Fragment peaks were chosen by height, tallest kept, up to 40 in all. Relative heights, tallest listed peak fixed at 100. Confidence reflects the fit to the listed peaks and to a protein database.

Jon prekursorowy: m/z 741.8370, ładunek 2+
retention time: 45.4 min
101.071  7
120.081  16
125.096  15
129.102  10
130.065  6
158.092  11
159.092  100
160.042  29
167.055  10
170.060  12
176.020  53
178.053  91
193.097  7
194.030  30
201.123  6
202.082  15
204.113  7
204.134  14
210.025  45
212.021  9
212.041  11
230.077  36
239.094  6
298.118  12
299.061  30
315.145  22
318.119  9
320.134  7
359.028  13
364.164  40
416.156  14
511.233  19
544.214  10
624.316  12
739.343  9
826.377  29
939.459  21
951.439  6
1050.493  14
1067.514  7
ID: [+57.0215]-GDWQLSDLFC[+57.0215]GK
Probability correct: 70%
Close rivals: other, probability 30%
Matched peaks: 101.071 = imm Q; 120.081 = imm F; 129.102 = y1-H2O; 159.092 = imm W; 201.123 = int LS; 202.082 = a2; 204.134 = y2; 230.077 = b2; 315.145 = int WQ; 364.164 = y3; 416.156 = b3; 511.233 = y4; 544.214 = b4; 624.316 = y5; 739.343 = y6; 826.377 = y7; 939.459 = y8; 1050.493 = y9-NH3; 1067.514 = y9

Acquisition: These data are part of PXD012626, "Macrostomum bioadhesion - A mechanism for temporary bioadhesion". Derived from Macrostomum lignano. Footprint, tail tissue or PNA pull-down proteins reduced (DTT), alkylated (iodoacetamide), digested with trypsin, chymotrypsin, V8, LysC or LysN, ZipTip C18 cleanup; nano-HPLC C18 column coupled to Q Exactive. Conditions of this sample: strain: DV1; material: adhesive footprints. Digestion enzyme: trypsin. These are HCD spectra acquired on Q Exactive.